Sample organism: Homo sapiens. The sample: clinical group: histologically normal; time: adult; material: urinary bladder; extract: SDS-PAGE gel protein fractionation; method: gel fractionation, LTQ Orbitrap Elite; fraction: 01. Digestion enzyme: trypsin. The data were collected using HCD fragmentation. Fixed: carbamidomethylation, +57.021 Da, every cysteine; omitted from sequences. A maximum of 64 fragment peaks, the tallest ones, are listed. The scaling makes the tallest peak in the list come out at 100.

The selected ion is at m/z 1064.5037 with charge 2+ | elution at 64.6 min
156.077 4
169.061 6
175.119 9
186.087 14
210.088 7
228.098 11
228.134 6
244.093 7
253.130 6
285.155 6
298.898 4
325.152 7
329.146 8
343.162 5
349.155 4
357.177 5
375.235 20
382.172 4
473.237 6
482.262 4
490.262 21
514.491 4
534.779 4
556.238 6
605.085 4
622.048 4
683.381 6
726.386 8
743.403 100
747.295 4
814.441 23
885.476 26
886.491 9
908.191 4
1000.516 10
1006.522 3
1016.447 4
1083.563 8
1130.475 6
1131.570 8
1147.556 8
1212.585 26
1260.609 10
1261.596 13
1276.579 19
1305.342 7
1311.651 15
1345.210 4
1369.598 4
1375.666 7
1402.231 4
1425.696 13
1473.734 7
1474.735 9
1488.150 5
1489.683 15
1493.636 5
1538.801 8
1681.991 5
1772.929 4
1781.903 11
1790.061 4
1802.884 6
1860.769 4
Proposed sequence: (+42.01)-GQVGGDVNVEMDAAPGVDLSR (high, 99%)
Calculated mass: 2126.9902 Da
Precursor mass error: +1.2 ppm
Share of listed intensity explained: 46%
Species: Homo sapiens
Stretches of unproven order: G1-Q2, V3-D6, V7-M11, P15-V17, L19-S20
Annotated peaks:
175.119	y1 +R
375.235	y3 +LS
490.262	y4 +D
743.403	y7 +PGV
814.441	y8 +A
885.476	y9 +A
1000.516	y10 +D
228.098	b2 +(+42.01)-GQ
556.238	b6
473.237	y4-NH3
726.386	y7-NH3
210.088	b2-H2O
228.134	int(QV)
285.155	int(QVG)
325.152	int(NVE-H2O)
329.146	int(DVN)
343.162	int(NVE)
482.262	int(PGVDL)